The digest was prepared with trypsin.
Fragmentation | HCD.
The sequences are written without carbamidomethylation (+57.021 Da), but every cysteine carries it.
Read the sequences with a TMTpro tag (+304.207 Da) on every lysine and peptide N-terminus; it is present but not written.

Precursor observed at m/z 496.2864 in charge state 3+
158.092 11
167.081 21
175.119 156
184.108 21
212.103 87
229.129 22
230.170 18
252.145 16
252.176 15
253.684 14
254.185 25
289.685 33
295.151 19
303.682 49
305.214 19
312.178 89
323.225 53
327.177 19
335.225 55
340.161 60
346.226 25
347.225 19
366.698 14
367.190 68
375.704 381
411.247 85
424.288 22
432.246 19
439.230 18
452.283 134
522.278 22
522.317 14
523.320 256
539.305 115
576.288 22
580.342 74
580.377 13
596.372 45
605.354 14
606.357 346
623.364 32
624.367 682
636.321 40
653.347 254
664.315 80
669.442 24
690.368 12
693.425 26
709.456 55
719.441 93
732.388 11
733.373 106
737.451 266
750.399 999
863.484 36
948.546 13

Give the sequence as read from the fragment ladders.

Precursor neutral mass is 1485.837 Da (m/z 496.2864, charge state 3+).

Beginning at water plus a proton (19.018), read the y ions from the C-terminus:
y1 175.119: +156.101 = R
y2 312.178: +137.059 = H
y3 411.247: +99.069 = V
y4 539.305: +128.058 = Q
y5 653.347: +114.042 = N
y6 750.399: +97.052 = P
y7 863.484: +113.085 = L/I
Last y ion to MH+: 623.36 = a gap, perhaps R + Y, after taking off the terminal +304.21

b series (read from the N-terminus; start 1.007, a proton):
b1 452.283: +451.276 = F with the terminal +304.21
b2 523.320: +71.037 = A
b3 624.367: +101.047 = T
b4 737.451: +113.084 = L/I
b6 948.546: +211.095 = a gap, perhaps N + P

Peptide match FATLPNQVHR; calc. mass 1485.838 Da. The steps do not tell L from I, so the letters chosen there are not shown by the ladders.

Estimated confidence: 99%
Assignments:
- y1-NH3, 158.092
- y1, 175.119
- internal PN-CO, 184.108
- internal PN, 212.103
- y2-NH3, 295.151
- tag ion, 305.214
- y2, 312.178
- y5 2+, 327.177
- internal PNQ, 340.161
- y6-NH3 2+, 367.190
- y6 2+, 375.704
- y3, 411.247
- a1, 424.288
- y7 2+, 432.246
- internal PNQV, 439.230
- b1, 452.283
- y4-NH3, 522.278
- b2, 523.320
- y4, 539.305
- internal PNQVH, 576.288
- a3, 596.372
- b3-H2O, 606.357
- b3, 624.367
- y5-NH3, 636.321
- y5, 653.347
- a4, 709.456
- b4-H2O, 719.441
- y6-NH3, 733.373
- b4, 737.451
- y6, 750.399
- y7, 863.484
- b6, 948.546